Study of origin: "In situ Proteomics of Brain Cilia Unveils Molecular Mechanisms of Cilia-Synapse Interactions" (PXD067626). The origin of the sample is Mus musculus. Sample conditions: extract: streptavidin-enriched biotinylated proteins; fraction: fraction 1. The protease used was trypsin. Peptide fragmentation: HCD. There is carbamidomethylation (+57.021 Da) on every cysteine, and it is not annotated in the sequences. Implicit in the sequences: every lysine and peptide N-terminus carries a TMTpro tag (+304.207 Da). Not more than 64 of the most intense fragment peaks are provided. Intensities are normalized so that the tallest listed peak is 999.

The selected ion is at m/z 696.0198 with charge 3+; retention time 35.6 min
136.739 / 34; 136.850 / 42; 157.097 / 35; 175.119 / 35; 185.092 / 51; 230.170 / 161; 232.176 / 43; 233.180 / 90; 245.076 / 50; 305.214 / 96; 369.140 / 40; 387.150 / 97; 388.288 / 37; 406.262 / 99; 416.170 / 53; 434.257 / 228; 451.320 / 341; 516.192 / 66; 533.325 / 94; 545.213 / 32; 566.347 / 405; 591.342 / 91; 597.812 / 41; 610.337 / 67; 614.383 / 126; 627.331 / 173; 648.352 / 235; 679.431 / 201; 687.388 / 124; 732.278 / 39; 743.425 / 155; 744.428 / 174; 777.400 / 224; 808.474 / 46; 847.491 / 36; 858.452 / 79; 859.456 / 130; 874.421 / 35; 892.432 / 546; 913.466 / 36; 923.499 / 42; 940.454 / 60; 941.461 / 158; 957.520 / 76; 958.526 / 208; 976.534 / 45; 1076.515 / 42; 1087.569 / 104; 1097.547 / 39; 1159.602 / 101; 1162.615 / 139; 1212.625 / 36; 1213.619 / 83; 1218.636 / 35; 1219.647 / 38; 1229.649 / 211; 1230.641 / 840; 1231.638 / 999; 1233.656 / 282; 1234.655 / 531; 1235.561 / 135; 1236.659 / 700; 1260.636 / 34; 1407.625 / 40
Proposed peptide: TGQGEDPSSDELDK [99%]
Modified residues: only the fixed ones; Monoisotopic mass: 2085.0359 Da; Precursor error: +0.8 ppm; Explained intensity: 25%; Bond coverage: 10 of 13
Fragment annotation:
136.739 / 34 = n/a; 136.850 / 42 = n/a; 157.097 / 35 = n/a; 175.119 / 35 = n/a; 185.092 / 51 = n/a; 230.170 / 161 = n/a; 232.176 / 43 = n/a; 233.180 / 90 = n/a; 245.076 / 50 = n/a; 305.214 / 96 = whole tag; 369.140 / 40 = n/a; 387.150 / 97 = DPSS internal; 388.288 / 37 = n/a; 406.262 / 99 = b(1); 416.170 / 53 = n/a; 434.257 / 228 = n/a; 451.320 / 341 = y(1); 516.192 / 66 = PSSDE internal; 533.325 / 94 = n/a; 545.213 / 32 = n/a; 566.347 / 405 = y(2); 591.342 / 91 = b(3); 597.812 / 41 = y(8)++; 610.337 / 67 = n/a; 614.383 / 126 = n/a; 627.331 / 173 = n/a; 648.352 / 235 = n/a; 679.431 / 201 = y(3); 687.388 / 124 = n/a; 732.278 / 39 = n/a; 743.425 / 155 = n/a; 744.428 / 174 = n/a; 777.400 / 224 = b(5); 808.474 / 46 = y(4); 847.491 / 36 = n/a; 858.452 / 79 = n/a; 859.456 / 130 = n/a; 874.421 / 35 = b(6)-H2O; 892.432 / 546 = b(6); 913.466 / 36 = n/a; 923.499 / 42 = y(5); 940.454 / 60 = n/a; 941.461 / 158 = n/a; 957.520 / 76 = n/a; 958.526 / 208 = n/a; 976.534 / 45 = n/a; 1076.515 / 42 = b(8); 1087.569 / 104 = n/a; 1097.547 / 39 = n/a; 1159.602 / 101 = n/a; 1162.615 / 139 = n/a; 1212.625 / 36 = n/a; 1213.619 / 83 = n/a; 1218.636 / 35 = n/a; 1219.647 / 38 = n/a; 1229.649 / 211 = n/a; 1230.641 / 840 = n/a; 1231.638 / 999 = n/a; 1233.656 / 282 = n/a; 1234.655 / 531 = n/a; 1235.561 / 135 = n/a; 1236.659 / 700 = n/a; 1260.636 / 34 = n/a; 1407.625 / 40 = b(11)